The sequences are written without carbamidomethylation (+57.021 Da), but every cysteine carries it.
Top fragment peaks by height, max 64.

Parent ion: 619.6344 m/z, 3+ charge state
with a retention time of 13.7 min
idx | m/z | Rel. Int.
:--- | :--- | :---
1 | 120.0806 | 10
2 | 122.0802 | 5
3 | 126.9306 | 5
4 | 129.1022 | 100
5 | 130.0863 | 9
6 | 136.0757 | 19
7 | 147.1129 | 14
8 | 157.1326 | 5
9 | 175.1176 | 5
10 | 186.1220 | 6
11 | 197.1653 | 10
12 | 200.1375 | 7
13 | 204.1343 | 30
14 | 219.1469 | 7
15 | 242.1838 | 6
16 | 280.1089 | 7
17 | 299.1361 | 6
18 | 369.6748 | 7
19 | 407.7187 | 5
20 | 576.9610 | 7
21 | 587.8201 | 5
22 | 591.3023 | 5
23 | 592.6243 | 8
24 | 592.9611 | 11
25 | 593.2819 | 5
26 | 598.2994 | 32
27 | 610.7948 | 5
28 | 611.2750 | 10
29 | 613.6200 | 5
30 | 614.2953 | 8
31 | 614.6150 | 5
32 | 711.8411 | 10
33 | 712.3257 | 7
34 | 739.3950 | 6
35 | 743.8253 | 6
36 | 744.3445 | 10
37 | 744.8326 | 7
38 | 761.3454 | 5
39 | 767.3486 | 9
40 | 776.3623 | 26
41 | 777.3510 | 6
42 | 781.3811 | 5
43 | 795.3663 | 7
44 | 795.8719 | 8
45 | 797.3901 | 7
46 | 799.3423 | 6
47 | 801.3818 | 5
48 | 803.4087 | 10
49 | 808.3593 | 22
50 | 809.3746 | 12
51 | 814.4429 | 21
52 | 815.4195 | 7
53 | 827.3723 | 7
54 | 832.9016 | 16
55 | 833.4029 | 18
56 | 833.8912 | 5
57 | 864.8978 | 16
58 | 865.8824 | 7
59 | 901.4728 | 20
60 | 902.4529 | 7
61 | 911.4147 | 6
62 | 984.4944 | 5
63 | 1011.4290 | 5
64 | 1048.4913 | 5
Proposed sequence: KIEGYM[+15.9949]AM[+15.9949]SPDRLEGK
How sure: 99%
Other possibilities: none close
Mods: oxidation on M6 and oxidation on M8
Mass error: +0.3 ppm
Share of listed intensity explained: 52%
Bond coverage: 10 of 15
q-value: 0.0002
Order taken from the database: G4-Y5, P10-E14
Annotation: y1-H2O = 129.1022; p-CH4SO³⁺ = 598.2994; y2 = 204.1343; y14²⁺ = 808.3593; y7 = 814.4429; y8 = 901.4728; imm(Y) = 136.0757; y15²⁺ = 864.8978; y1 = 147.1129; b7 = 809.3746; y1-NH3 = 130.0863; b14²⁺ = 827.3723; b6²⁺ = 369.6748; y14-H2O²⁺ = 799.3423; b2 = 242.1838; y13²⁺ = 743.8253; y2-H2O = 186.1220; y7²⁺ = 407.7187; b5 = 591.3023; a7 = 781.3811; p-H2O³⁺ = 613.6200; y9 = 1048.4913

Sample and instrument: Protease: trypsin. Ions fragmented via HCD.